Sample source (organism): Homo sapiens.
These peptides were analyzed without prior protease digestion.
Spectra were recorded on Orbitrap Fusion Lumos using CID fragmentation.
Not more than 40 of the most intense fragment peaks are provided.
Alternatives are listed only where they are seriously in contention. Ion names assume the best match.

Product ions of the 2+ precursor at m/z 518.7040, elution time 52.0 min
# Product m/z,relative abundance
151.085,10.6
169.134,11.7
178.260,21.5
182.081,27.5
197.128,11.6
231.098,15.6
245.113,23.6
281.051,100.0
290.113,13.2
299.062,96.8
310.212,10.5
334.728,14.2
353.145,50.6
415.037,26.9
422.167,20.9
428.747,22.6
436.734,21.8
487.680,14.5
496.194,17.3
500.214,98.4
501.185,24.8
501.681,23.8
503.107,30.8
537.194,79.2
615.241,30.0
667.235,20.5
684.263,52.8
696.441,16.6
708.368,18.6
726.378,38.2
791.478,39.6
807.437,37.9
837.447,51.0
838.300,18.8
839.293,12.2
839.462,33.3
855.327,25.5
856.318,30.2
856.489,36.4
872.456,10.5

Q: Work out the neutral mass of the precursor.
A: Multiplying (m/z − 1.00728) by 2 gives a neutral mass of 1035.393 Da.

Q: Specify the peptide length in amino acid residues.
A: 9 residues in total.

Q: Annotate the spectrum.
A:
182.081 y1
290.113 b3-H2O
353.145 y3
422.167 b4
500.214 y4
537.194 b5
615.241 y5
667.235 b6-NH3
684.263 b6
838.300 b8-NH3
855.327 b8

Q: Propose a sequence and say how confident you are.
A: GSYNDFGNY (prob. 0.99)

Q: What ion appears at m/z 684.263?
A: Ion: b6. m/z: 684.263. Corresponds to the first 6 residues (GSYNDF), charge 1+.

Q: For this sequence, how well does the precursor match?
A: m/z calculated: 518.7040. Resulting error: +0.1 ppm.